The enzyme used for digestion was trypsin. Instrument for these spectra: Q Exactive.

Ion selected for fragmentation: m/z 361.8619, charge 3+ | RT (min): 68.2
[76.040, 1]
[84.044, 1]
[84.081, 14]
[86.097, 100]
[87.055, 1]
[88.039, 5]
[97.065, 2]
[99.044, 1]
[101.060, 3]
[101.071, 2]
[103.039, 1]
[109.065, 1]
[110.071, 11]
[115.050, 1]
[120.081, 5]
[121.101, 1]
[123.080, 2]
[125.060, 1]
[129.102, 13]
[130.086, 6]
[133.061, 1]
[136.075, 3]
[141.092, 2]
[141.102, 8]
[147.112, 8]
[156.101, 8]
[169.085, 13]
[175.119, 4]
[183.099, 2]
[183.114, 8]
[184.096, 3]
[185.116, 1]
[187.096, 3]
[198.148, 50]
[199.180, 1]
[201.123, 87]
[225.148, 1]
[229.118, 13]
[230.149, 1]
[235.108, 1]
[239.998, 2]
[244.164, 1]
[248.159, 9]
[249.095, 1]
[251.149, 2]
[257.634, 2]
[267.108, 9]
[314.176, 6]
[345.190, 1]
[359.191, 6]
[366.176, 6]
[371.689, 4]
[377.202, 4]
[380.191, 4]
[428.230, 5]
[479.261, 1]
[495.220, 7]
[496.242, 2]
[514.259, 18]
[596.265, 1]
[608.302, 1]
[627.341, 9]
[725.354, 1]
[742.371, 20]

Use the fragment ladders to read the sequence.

Since the precursor at m/z 361.8619 has charge 3+, its neutral mass is 1082.564 Da.

Starting from water plus a proton (19.018), the y series reads from the C-terminus:
y1 147.112: +128.094 = K
y2 248.159: +101.047 = T
y3 377.202: +129.043 = E
y4 514.259: +137.057 = H
y5 627.341: +113.082 = L/I
y6 742.371: +115.030 = D
Mass difference, last y ion to MH+: 341.20 = a gap of unknown composition

Combined: (341.20 Da)DLHETK. These steps give only the mass of each gap. L stands for leucine or isoleucine, which have the same mass.

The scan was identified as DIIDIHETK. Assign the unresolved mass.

DII weighs 341.195, for the gap of 341.20.
Whole peptide: calculated 1082.561 Da, measured 1082.564.

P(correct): 99%
Peak annotations: 86.097 (imm L/I), 201.123 (a2), 742.371 (y6), 514.259 (y4), 84.081 (imm K-NH3), 129.102 (y1-H2O), 229.118 (b2), 110.071 (imm H), 267.108 (HE internal), 627.341 (y5), 248.159 (y2), 147.112 (y1), 495.220 (DIHE internal), 366.176 (DIH internal), 130.086 (y1-NH3), 314.176 (y5^2), 359.191 (y3-H2O), 428.230 (y7^2), 88.039 (a1), 380.191 (IHE internal), 377.202 (y3), 371.689 (y6^2), 257.634 (y4^2), 251.149 (IH internal), 479.261 (IDIH internal), 230.149 (y2-H2O), 84.044 (imm E-H2O)